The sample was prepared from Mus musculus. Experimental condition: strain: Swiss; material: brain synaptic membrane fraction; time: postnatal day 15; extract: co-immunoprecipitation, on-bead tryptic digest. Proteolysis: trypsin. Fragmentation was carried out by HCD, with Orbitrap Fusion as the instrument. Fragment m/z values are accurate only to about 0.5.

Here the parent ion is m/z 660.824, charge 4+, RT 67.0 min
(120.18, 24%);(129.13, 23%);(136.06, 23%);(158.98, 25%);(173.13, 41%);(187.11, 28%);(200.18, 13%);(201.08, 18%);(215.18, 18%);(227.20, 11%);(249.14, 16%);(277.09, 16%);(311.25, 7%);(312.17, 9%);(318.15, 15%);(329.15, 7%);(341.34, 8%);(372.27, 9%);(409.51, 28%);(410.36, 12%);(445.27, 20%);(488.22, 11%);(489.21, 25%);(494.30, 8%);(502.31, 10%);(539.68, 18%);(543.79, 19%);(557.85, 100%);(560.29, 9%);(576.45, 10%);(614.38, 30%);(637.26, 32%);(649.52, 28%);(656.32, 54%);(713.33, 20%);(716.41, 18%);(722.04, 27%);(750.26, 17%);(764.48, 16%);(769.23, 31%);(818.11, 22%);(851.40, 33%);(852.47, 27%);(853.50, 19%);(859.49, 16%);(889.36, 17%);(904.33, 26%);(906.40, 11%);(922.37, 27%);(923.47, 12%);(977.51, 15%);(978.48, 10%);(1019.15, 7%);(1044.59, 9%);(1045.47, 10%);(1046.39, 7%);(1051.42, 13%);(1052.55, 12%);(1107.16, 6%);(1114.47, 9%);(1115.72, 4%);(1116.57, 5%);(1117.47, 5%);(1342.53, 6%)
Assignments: 120.18 -> Imm-F, 129.13 -> y_1-H2O, 445.27 -> b_8(2+), 557.85 -> b_10(2+), 614.38 -> b_11(2+), 637.26 -> y_5, 656.32 -> precursor-H2O(4+), 722.04 -> b_14(2+), 750.26 -> y_6, 851.40 -> y_7, 889.36 -> b_8, 904.33 -> y_8-H2O, 922.37 -> y_8, 923.47 -> y_8 isotope, 1019.15 -> y_19(2+), 1051.42 -> y_9, 1114.47 -> b_10, 1116.57 -> b_21(2+), 1342.53 -> y_12
Interpretation: HLSEHVDAPQLASGFEATINNFDK - 99%
Formula: C116H174N32O39
Matched intensity: 41%
Bonds covered: 12 of 23
Protein: Gamma-tubulin complex component 2 (Tubgcp2, Q921G8)
Stretches of unproven order: H1-H5, V6-A8, P9-Q10, S13-G14, F22-K24